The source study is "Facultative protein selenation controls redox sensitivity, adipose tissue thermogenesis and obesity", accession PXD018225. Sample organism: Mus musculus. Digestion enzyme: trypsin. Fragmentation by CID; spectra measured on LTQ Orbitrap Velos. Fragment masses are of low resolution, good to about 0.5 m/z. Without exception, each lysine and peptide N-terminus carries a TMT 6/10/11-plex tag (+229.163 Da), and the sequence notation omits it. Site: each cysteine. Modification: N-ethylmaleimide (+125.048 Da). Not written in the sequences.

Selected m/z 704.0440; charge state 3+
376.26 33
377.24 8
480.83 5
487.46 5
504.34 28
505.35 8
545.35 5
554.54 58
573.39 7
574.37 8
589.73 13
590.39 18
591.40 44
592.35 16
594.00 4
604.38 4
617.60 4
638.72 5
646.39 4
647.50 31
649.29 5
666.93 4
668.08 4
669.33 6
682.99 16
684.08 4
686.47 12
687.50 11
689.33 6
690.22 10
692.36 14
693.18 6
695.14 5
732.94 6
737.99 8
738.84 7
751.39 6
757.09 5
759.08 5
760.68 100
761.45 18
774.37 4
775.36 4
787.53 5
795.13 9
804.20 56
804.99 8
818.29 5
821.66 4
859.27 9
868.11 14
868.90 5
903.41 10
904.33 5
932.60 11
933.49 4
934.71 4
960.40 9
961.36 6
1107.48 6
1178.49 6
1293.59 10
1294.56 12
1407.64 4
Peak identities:
376.26,y1
504.34,y2
591.40,y3
932.60,y6
604.38,y9(2+)
732.94,y11(2+)
646.39,b4
774.37,b5
903.41,b6
960.40,b7
480.83,b7(2+)
1107.48,b8
554.54,b8(2+)
1178.49,b9
589.73,b9(2+)
1293.59,b10
647.50,b10(2+)
760.68,b12(2+)
804.20,b13(2+)
868.11,b14(2+)
573.39,y3-18
574.37,y3-17
686.47,y4-18
545.35,b8-18(2+)
751.39,b12-18(2+)
795.13,b13-18(2+)
377.24,y1 iso1
505.35,y2 iso1
592.35,y3 iso1
904.33,b6 iso1
933.49,y6 iso1
961.36,b7 iso1
Best hit: ESAEQEGFADILSQK (prob. 0.99)
Mods: only the fixed ones | Elemental formula: C86[13C]8H150N20[15N]2O32 | Mass error: +5.0 ppm | Bond coverage: 10 of 14 | From protein: Endoplasmic reticulum mannosyl-oligosaccharide 1,2-alpha-mannosidase (Man1b1, A2AJ15) | Residues whose order the peaks leave open: E1-E4